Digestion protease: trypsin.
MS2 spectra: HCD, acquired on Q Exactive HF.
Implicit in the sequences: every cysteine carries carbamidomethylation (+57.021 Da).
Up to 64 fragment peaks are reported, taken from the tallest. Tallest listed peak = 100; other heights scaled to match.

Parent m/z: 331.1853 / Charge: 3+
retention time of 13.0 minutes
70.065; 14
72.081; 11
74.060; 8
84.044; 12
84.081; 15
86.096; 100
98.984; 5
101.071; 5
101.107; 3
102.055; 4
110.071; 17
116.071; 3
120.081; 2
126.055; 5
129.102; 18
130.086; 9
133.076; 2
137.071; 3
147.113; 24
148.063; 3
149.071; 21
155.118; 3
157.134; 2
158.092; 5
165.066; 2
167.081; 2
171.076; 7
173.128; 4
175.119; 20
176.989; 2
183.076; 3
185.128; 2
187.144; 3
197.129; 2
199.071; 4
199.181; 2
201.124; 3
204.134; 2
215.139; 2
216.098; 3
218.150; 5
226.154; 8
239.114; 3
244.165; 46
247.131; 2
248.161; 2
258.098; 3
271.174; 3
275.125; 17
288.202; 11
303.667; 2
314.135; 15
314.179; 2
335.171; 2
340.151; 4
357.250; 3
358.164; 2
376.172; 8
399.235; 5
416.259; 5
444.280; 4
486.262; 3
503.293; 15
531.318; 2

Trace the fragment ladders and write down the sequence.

Precursor at m/z 331.1853 and 3+, hence neutral mass 990.534 Da.

Stepping through the y ions from the C-terminus, beginning from water plus a proton (19.018):
y1 175.119: +156.101 = R
y2 288.202: +113.083 = L/I
y3 416.259: +128.057 = Q
y4 503.293: +87.034 = S
From the final y ion to the whole peptide (MH+): 488.25 = a stretch of undetermined residues

b ions: N-terminus first, starting mass one proton (1.007):
b2 275.125: +274.118 = tentatively H + H
b3 376.172: +101.047 = T

Across the two ladders, b 376.172 to the complement of y 503.293: 113.08 = L/I

That gives <274.118>TLSQLR; these steps do not settle the rest. L is written for L/I.

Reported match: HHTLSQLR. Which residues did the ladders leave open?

Gap 274.118 -> HH (274.118)
The whole peptide comes to 990.536 Da, against 990.534 measured.

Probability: 99%
Ions assigned: 74.060 immonium T, 84.044 immonium Q-NH3, 86.096 immonium L/I, 101.071 immonium Q, 110.071 immonium H, 158.092 y1-NH3, 173.128 int(LS-CO), 175.119 y1, 187.144 int(TL-CO), 197.129 int(TL-H2O), 201.124 int(LS), 215.139 int(TL), 216.098 int(SQ), 239.114 int(HT), 247.131 a2, 271.174 y2-NH3, 275.125 b2, 288.202 y2, 358.164 b3-H2O, 376.172 b3, 399.235 y3-NH3, 416.259 y3, 486.262 y4-NH3, 503.293 y4